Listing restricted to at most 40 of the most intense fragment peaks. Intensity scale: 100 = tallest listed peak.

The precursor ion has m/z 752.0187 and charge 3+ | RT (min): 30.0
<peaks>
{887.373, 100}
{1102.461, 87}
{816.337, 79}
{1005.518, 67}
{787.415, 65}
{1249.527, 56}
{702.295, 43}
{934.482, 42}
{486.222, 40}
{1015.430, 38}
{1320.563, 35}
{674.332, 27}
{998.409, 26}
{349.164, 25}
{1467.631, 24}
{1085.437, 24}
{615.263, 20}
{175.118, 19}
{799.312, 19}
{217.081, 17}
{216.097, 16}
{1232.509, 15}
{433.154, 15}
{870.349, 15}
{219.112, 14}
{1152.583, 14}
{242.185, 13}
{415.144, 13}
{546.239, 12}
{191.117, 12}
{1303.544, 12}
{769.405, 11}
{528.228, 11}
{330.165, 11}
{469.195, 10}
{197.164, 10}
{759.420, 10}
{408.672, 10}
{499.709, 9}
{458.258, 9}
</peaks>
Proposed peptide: KLTDSEIFAFSQANSEHC(pam)R
Confidence: very likely, 90%
Intensity explained: 96%
Species: Flavobacterium johnsoniae
Neutral mass: 2253.034 Da
Order not fixed by the main ion series: K1-L2, T3-D4, S5-E6
What each peak is: [(887.37, "y7+"), (1102.46, "y9+"), (816.34, "y6+"), (1005.52, "b9+"), (787.42, "b7+"), (1249.53, "y10+"), (702.30, "y5+"), (934.48, "b8+"), (486.22, "y3+"), (1015.43, "y8+"), (1320.56, "y11+"), (674.33, "b6+"), (998.41, "y8-NH3+"), (349.16, "y2+"), (1467.63, "y12+"), (1085.44, "y9-NH3+"), (615.26, "y4+"), (175.12, "y1+"), (799.31, "y6-NH3+"), (217.08, "internal-TD"), (216.10, "internal-SQ"), (1232.51, "y10-NH3+"), (433.15, "internal-TDSE"), (870.35, "y7-NH3+"), (219.11, "internal-FA"), (1152.58, "b10+"), (242.19, "b2+"), (191.12, "internal-FA-CO"), (1303.54, "y11-NH3+"), (769.41, "b7-H2O+"), (330.17, "internal-LTD"), (469.20, "y3-NH3+"), (759.42, "a7+"), (408.67, "y6++"), (499.71, "y8-NH3++"), (458.26, "b4+")]

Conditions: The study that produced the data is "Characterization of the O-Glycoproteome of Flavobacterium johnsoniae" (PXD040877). The biological material was derived from Flavobacterium johnsoniae UW101. Experimental condition: strain: UW101; material: soluble fraction; extract: SDS-PAGE gel bands, trypsin digest. Proteins were digested with trypsin. Instrument = Orbitrap Fusion Lumos.